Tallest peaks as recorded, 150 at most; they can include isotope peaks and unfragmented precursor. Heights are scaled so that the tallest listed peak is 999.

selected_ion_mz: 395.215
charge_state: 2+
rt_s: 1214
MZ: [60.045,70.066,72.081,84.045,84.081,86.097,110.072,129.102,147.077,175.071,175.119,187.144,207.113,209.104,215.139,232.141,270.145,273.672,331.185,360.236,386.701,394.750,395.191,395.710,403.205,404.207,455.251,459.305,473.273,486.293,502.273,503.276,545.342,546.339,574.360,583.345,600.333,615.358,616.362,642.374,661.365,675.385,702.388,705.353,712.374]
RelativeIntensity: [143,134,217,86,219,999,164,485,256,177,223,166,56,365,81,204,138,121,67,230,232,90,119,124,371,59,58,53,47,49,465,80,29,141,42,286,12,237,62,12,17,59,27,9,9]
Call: SSLVNNR
Reliability: very strong, 99%
Chemical formula: C31H56N12O12 | Monoisotopic mass: 788.4141 Da | Share of listed intensity explained: 51% | Cleavages seen: 5 of 6 | Precursor neutral mass: 788.415 Da
Assignments: 86.097 (imm. L/I), 502.273 (y4), 403.205 (y3), 147.077 (a2), 615.358 (y5), 386.701 (p-NH3^2+), 175.119 (y1), 72.081 (imm. V), 175.071 (b2), 60.045 (a1), 270.145 (b3-H2O), 503.276 (y4 13C), 616.362 (y5 13C), 404.207 (y3 13C), 702.388 (y6)

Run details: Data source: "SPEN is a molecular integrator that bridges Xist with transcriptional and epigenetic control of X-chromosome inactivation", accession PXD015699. The sample was obtained from Mus musculus. Experimental condition: material: nuclear extract; extract: GFP-trap immunoprecipitate. The proteins were cleaved with trypsin. Peptides were fragmented with HCD and the spectra were recorded on Q Exactive HF-X.